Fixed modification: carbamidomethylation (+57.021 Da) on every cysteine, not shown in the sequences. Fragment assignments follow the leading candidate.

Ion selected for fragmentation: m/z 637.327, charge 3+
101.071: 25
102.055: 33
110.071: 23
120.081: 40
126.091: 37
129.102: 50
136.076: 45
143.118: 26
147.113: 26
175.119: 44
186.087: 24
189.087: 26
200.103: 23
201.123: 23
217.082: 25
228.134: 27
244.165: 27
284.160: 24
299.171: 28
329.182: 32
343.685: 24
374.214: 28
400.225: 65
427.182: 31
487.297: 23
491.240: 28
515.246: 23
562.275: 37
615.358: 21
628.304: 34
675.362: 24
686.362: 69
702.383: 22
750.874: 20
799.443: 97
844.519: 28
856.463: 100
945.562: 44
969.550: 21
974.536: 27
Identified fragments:
| m/z | ion |
|---|---|
| 175.119 | y1 +R |
| 374.214 | y3 +AQ |
| 487.297 | y4 +L |
| 615.358 | y5 +Q |
| 702.383 | y6 +S |
| 799.443 | y7 +P |
| 400.225 | y7^2+ |
| 856.463 | y8 +G |
| 969.550 | y9 +L |
| 217.082 | b2 +DT |
| 515.246 | b5 +INA |
| 427.182 | b4-17 |
| 189.087 | a2 |
| 299.171 | INA internal |
| 329.182 | TIN internal |
| 101.071 | immonium Q |
| 102.055 | immonium E |
Matches:
* DTINAPAEELGPSQLAQR (0.99)
Chemical formula: C80H132N24O30; Share of listed intensity explained: 47%; Backbone bonds with an ion: 10 of 17; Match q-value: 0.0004; Neutral mass: 1908.959 Da; Order not fixed by the main ion series: D1-T2, I3-A5, P6-E9, A16-Q17

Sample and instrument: Proteins were digested with trypsin. Peptides were fragmented with HCD and the spectra were recorded on Orbitrap Exploris 480.